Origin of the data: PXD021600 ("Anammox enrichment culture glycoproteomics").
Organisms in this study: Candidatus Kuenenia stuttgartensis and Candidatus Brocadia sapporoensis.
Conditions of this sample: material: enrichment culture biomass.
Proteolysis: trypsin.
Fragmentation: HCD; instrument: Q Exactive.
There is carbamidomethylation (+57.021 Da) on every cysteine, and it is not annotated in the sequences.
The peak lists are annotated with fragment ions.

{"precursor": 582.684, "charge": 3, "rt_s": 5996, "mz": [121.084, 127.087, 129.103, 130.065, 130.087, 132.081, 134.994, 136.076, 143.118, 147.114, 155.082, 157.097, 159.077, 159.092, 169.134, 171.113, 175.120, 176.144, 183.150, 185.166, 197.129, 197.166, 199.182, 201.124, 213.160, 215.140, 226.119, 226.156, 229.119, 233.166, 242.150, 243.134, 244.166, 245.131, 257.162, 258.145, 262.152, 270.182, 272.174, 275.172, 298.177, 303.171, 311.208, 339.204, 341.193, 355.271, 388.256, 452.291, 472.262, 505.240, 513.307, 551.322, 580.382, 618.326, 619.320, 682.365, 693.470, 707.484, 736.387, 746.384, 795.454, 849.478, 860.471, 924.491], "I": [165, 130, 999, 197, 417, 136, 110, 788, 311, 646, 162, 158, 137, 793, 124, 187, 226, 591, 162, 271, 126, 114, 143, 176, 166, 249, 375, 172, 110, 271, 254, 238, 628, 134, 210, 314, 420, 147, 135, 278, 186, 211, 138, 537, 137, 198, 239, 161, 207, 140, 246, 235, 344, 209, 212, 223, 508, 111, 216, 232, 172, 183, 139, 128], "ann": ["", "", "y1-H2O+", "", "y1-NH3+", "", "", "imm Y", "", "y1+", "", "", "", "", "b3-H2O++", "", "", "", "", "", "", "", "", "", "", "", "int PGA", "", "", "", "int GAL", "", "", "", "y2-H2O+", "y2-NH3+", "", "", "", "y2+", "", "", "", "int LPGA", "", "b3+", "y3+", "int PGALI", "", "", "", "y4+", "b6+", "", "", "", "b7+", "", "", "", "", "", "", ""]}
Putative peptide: KLLPGALIELM(+15.99)YIQK 95%
Modifications: oxidation on M11
Explained intensity: 40%
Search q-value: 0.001
Order taken from the database: K1-L3, P4-A6, I8-M11